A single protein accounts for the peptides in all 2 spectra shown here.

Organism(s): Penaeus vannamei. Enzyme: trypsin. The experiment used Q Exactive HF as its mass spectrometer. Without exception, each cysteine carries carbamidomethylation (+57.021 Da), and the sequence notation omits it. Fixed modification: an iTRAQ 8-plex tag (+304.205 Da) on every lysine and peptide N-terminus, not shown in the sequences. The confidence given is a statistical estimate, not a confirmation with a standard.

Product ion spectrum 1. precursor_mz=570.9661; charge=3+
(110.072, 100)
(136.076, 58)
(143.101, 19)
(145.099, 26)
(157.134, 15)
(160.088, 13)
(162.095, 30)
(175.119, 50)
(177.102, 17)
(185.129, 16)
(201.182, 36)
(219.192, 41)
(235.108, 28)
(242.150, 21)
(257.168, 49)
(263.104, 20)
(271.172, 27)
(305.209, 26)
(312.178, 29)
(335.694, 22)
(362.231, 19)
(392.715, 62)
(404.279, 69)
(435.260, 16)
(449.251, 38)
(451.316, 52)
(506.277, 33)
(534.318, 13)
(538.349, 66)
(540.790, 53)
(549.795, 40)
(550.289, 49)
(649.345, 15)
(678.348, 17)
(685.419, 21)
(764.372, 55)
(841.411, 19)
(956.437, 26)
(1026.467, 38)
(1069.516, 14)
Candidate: GTGEDFDFSK
How sure: 99%
Annotation: 305.209 [tag ion], 362.231 [b1], 451.316 [y1], 538.349 [y2], 649.345 [b4], 685.419 [y3], 764.372 [b5], 1026.467 [b7]

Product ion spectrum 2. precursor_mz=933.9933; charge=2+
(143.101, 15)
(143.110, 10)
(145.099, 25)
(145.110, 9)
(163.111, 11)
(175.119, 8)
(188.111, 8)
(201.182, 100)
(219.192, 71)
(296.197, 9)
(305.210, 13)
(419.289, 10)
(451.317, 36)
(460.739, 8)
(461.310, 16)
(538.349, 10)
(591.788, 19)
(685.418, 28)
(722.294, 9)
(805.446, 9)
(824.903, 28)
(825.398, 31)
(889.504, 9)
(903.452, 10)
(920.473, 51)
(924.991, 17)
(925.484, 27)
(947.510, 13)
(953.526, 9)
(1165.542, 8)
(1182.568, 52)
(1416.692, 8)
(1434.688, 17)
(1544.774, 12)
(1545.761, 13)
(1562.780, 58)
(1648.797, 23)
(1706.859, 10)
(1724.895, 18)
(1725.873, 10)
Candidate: RGTGEDFDFSK
How sure: 99%
Annotation: 305.210 [tag ion], 451.317 [y1], 460.739 [b6(2+)], 461.310 [b1], 538.349 [y2], 591.788 [b8(2+)], 685.418 [y3], 805.446 [b5], 903.452 [b6-NH3], 920.473 [b6], 924.991 [prec-H2O(2+)], 925.484 [prec-NH3(2+)], 947.510 [y5], 1165.542 [b8-NH3], 1182.568 [b8]

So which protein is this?
Rab GDP dissociation inhibitor (C7M84_002614, A0A3R7N6N6).

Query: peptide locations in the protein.
RGTGEDFDFSK (404-414), GTGEDFDFSK (405-414).

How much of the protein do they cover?
In residues: 11 of 424, or 3%.